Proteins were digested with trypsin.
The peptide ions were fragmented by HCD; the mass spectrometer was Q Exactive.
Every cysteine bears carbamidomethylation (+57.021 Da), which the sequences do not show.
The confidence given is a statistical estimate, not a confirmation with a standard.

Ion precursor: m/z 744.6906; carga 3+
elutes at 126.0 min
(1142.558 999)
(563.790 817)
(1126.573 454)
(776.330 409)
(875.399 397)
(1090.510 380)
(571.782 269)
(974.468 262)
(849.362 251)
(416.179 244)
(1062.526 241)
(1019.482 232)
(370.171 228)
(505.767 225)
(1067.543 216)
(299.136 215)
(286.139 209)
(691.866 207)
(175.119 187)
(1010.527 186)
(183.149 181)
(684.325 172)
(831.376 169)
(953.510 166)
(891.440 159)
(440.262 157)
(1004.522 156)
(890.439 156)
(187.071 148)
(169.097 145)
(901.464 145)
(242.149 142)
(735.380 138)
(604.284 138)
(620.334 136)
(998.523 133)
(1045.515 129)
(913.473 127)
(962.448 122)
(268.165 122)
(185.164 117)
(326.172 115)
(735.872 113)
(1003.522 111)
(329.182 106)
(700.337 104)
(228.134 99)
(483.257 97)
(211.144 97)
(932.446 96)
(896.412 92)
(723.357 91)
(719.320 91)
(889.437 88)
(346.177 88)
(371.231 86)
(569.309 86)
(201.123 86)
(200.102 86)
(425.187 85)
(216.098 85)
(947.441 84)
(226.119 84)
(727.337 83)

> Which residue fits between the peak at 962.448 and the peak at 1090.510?
The interval measures 128.062 and matches glutamine (Q), residue mass 128.059.

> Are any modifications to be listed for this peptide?
Yes. Modification list: oxidation on M8.

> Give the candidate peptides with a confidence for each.
PLDSTSTM(+15.99)LQPAVVGDEHYR
Confidence: near certain, 99%

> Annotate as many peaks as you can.
175.12	y1
183.15	a2
211.14	b2
268.17	int. PAV
326.17	b3
571.78	y10^2+
604.28	y4
684.33	b7-H2O
723.36	precursor-CH4SO^3+
776.33	y6
849.36	b8
875.40	y7
962.45	b9
974.47	y8
1045.52	y9
1090.51	b10
1142.56	y10

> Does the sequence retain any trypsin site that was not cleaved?
Zero missed sites.

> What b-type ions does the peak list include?
b2, b3, b8, b9 and b10.

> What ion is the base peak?
m/z 1142.558 is y10: the last 10 residues (PAVVGDEHYR), charge 1+.

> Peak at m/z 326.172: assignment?
It is b3 at m/z 326.172: the first 3 residues (PLD), charge 1+.